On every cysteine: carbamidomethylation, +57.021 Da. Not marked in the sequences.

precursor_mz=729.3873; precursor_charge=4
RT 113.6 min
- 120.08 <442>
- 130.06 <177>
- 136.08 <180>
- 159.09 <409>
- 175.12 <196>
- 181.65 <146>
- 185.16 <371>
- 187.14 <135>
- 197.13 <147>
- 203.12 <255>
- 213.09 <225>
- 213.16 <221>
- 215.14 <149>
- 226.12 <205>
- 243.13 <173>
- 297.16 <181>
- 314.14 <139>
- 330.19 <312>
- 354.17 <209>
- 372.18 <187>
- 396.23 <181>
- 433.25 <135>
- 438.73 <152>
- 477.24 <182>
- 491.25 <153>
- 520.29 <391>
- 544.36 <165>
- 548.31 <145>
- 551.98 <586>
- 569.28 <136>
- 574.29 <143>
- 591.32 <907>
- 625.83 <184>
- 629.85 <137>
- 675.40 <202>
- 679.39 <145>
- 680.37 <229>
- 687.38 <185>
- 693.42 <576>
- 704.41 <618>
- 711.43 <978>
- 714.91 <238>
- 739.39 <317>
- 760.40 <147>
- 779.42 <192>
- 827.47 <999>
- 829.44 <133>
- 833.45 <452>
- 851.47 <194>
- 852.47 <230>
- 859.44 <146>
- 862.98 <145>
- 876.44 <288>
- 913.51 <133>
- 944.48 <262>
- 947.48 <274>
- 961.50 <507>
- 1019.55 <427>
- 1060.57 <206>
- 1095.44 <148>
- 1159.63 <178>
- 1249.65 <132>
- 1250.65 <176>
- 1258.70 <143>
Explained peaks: 827.47 = y16^2, 551.98 = y16^3, 1019.55 = y20^2, 159.09 = imm W, 185.16 = a2, 739.39 = y7, 876.44 = y8, 947.48 = y9, 714.91 = y14^2, 213.16 = b2, 1060.57 = y10, 175.12 = y1, 297.16 = APQ internal, 396.23 = PQAV internal, 136.08 = imm Y, 1159.63 = y11, 491.25 = b4, 438.73 = y8^2, 859.44 = b7-18, 679.39 = y13^2, 862.98 = y17^2, 1258.70 = y12, 314.14 = TPD internal, 629.85 = y12^2, 569.28 = y5, 913.51 = y18^2
Proposed sequence: IVYDVWTPDTAPQAVVVLAHGLGEHAR (99%)
PTMs: none | Formula: C133H204N36O38 | Error: +2.2 ppm | Matched intensity: 39% | Cleavages seen: 16 of 26 | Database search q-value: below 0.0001 | Order not shown by the fragments: I1-V2, Y3-D4, V5-T7, P8-D9, P12-Q13, G21-L22, G23-A26

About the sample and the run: Sample source (organism): Mycobacterium tuberculosis H37Rv. Protease: trypsin. The data come from Orbitrap Eclipse.